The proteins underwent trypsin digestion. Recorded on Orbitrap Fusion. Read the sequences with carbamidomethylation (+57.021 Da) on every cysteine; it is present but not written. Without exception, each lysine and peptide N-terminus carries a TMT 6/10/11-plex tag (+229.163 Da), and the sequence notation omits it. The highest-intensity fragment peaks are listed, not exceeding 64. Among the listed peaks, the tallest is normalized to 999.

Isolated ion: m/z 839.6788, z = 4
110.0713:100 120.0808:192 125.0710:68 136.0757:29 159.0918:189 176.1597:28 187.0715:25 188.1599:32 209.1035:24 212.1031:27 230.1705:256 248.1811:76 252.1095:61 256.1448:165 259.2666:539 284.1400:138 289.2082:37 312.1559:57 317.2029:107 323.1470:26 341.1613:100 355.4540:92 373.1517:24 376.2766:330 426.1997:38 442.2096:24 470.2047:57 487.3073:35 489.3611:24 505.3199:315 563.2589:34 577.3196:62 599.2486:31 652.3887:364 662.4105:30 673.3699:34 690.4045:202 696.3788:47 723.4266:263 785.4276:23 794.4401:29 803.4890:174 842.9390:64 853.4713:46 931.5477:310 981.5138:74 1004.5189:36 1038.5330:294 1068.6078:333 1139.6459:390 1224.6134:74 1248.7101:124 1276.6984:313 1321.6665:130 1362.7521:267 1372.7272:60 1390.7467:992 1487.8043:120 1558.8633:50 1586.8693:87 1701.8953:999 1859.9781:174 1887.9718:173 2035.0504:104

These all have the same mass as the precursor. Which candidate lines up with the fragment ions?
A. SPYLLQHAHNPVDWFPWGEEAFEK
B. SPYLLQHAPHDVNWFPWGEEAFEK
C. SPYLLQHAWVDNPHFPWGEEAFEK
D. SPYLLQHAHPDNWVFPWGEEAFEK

It's A: SPYLLQHAHNPVDWFPWGEEAFEK. How many b and y ions match? 22 for A, 19 for B, 17 for C and 18 for D.

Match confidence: 0.99
Fragment ions: 376.2766 -> y1, 505.3199 -> y2, 652.3887 -> y3, 723.4266 -> y4, 981.5138 -> y6, 1038.5330 -> y7, 1224.6134 -> y8, 1321.6665 -> y9, 317.2029 -> b1, 577.3196 -> b3, 690.4045 -> b4, 803.4890 -> b5, 931.5477 -> b6, 1068.6078 -> b7, 1139.6459 -> b8, 1276.6984 -> b9, 1390.7467 -> b10, 1487.8043 -> b11, 1586.8693 -> b12, 1701.8953 -> b13, 1887.9718 -> b14, 2035.0504 -> b15, 487.3073 -> y2-H2O, 1372.7272 -> b10-H2O, 785.4276 -> b12-NH3^2+, 842.9390 -> b13-NH3^2+, 289.2082 -> a1, 662.4105 -> a4, 1248.7101 -> a9, 1362.7521 -> a10, 1859.9781 -> a14, 187.0715 -> internal GE, 209.1035 -> internal HA, 212.1031 -> internal NP, 252.1095 -> internal HN, 256.1448 -> internal PW-CO, 284.1400 -> internal PW, 312.1559 -> internal PVD, 323.1470 -> internal AHN, 341.1613 -> internal PWG, 373.1517 -> internal WGE, 426.1997 -> internal NPVD, 470.2047 -> internal PWGE, 599.2486 -> internal PWGEE, 110.0713 -> imm(H), 120.0808 -> imm(F), 136.0757 -> imm(Y), 159.0918 -> imm(W), 230.1705 -> intact tag